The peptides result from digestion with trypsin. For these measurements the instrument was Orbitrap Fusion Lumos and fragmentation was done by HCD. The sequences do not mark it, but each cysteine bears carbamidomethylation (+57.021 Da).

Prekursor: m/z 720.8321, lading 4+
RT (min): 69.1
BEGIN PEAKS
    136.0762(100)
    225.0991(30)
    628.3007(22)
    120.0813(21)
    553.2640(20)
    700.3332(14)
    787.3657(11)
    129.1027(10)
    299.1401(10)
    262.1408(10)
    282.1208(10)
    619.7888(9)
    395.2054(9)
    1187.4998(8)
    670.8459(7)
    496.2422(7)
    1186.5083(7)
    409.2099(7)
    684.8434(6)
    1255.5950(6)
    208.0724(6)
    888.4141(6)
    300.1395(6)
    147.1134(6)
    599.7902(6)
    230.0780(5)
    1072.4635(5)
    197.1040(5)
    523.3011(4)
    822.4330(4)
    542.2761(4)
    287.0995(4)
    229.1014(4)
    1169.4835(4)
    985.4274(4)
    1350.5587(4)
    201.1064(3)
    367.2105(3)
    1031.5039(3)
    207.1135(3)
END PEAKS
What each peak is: immonium F = 120.0813; y1-H2O = 129.1027; immonium Y = 136.0762; y1 = 147.1134; a2 = 197.1040; int PM-CO = 201.1064; b2 = 225.0991; int PM = 229.1014; int ND = 230.0780; y2 = 262.1408; b3 = 282.1208; int NDG = 287.0995; int PMA = 300.1395; a4 = 367.2105; b4 = 395.2054; y3 = 409.2099; y4 = 496.2422; b5 = 523.3011; b10^2+ = 542.2761; y5 = 553.2640; b11^2+ = 599.7902; b12-NH3^2+ = 619.7888; b12^2+ = 628.3007; b13^2+ = 684.8434; y6 = 700.3332; y7 = 787.3657; b8 = 822.4330; y8 = 888.4141; y9 = 985.4274; y10 = 1072.4635; y11-NH3 = 1169.4835; y11 = 1186.5083; b12 = 1255.5950
Ranking:
  SHGLKPMAFNDGIYYNSD[-18.0106]TSFGSFDK | 80%
  SHGLKPMAFNDGIYYNS[-18.0106]DTSFGSFDK | 5%
Neutral mass: 2879.299 Da